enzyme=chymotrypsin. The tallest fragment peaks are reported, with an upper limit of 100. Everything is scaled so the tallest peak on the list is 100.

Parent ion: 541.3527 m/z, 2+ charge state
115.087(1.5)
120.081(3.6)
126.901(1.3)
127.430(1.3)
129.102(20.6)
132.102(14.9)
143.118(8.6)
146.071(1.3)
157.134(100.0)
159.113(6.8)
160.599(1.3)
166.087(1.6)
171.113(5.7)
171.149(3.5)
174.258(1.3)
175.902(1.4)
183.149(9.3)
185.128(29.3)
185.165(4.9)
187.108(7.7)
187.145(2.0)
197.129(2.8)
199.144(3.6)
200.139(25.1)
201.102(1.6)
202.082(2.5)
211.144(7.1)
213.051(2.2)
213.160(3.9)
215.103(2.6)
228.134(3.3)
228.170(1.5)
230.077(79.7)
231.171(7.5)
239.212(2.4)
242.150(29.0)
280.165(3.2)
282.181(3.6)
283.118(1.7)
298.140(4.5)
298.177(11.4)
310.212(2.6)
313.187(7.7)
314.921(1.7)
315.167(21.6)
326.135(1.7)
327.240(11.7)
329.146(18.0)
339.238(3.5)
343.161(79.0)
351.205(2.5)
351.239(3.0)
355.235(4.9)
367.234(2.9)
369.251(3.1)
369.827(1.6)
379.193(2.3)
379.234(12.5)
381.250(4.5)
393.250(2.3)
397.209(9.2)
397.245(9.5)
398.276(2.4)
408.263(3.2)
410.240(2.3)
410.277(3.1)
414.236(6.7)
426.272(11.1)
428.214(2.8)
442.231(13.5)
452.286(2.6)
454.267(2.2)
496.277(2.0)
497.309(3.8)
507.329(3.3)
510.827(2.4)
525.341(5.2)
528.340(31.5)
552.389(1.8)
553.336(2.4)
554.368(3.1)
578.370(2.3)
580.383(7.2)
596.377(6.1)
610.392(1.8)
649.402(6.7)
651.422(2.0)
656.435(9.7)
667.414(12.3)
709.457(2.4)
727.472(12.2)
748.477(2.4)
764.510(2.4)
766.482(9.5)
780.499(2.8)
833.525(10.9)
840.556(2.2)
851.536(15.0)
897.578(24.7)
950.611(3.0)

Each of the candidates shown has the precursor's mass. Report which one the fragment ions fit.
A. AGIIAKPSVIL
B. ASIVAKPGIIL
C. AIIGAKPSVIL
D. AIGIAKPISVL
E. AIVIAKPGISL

D, namely AIGIAKPISVL.

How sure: confident, 99%
Peak assignments:
- a(2), 157.134
- y(5), 528.340
- b(2), 185.128
- b(3), 242.150
- y(9), 897.578
- b(9), 851.536
- y(1), 132.102
- y(7), 727.472
- a(4), 327.240
- int PIS, 298.177
- b(5), 426.272
- b(9)-H2O, 833.525
- y(6), 656.435
- int PISV, 397.245
- y(2), 231.171
- b(4), 355.235
- y(2)-H2O, 213.160
- int KPI, 339.238
- int PIS-H2O, 280.165
- b(5)-H2O, 408.263
- b(6), 554.368
- int IAKP, 410.277
- b(10), 950.611
- y(7)-H2O, 709.457
- b(8), 764.510
- a(5), 398.276
- y(8), 840.556
- b(7), 651.422